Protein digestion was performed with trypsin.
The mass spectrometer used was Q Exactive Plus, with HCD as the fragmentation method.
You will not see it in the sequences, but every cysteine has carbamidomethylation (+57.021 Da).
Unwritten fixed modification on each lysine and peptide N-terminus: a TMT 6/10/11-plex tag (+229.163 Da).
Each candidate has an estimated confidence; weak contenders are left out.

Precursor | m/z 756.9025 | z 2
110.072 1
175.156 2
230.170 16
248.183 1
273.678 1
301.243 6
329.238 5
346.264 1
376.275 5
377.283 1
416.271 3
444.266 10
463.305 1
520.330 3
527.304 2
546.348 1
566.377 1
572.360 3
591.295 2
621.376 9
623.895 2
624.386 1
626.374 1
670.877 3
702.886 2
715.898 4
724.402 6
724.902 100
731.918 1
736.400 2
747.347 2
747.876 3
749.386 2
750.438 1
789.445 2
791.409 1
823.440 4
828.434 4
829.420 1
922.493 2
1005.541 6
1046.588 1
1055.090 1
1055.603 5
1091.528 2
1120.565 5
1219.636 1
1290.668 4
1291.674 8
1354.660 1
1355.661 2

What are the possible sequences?
- VDM(+15.99)VSDTGSK	almost certain, 99%

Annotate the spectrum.
| m/z | ion |
|---|---|
| 724.902 | p-CH4SO++ |
| 230.170 | tag ion |
| 444.266 | b2+ |
| 621.376 | y4+ |
| 301.243 | a1+ |
| 1005.541 | y8-CH4SO+ |
| 376.275 | y1+ |
| 1120.565 | y9-CH4SO+ |
| 329.238 | b1+ |
| 828.434 | b6-CH4SO+ |
| 823.440 | y6+ |
| 416.271 | a2+ |
| 520.330 | y3+ |
| 736.400 | y5+ |
| 922.493 | y7+ |
| 527.304 | b3-CH4SO+ |
| 591.295 | b3+ |
| 626.374 | b4-CH4SO+ |
| 463.305 | y2+ |

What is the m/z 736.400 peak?
The signal at m/z 736.400 is annotated y5+: the last 5 residues (DTGSK), charge 1+.

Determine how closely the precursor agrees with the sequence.
The m/z calculates to 756.9026, so the error is -0.2 ppm.